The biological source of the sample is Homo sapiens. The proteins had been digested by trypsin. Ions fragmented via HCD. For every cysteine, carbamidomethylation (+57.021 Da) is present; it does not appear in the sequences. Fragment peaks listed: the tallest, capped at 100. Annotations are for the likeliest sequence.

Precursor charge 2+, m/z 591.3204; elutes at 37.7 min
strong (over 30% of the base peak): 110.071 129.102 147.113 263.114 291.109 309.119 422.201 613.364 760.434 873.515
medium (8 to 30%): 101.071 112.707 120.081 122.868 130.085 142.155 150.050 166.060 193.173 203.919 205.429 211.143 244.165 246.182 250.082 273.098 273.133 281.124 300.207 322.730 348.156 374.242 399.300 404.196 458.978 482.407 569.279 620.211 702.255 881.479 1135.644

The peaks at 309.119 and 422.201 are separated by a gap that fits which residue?
Gap of 113.082 observed, consistent with residue mass 113.084 for leucine or isoleucine (L/I).

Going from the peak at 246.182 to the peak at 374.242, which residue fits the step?
The peaks are 128.060 apart, matching glutamine (Q) with residue mass 128.059.

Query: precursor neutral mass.
By the relation M = (m/z − 1.00728) × 2, M is 1180.626 Da.

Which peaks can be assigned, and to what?
147.113 y1, 246.182 y2, 374.242 y3, 613.364 y6, 760.434 y7, 873.515 y8, 309.119 b2, 422.201 b3, 569.279 b4, 129.102 y1-H2O, 130.085 y1-NH3, 291.109 b2-H2O, 404.196 b3-H2O, 281.124 a2, 101.071 immonium Q, 110.071 immonium H, 120.081 immonium F

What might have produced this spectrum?
(+42.01)-EHLFPAAQVK
Estimated confidence: 99%
Other contenders: none

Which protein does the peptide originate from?
Short-chain specific acyl-CoA dehydrogenase, mitochondrial (ACADS, P16219), residues 63 to 72.

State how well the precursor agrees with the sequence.
The error is +1.9 ppm, given a calculated m/z of 591.3193.

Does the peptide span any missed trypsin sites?
No, none.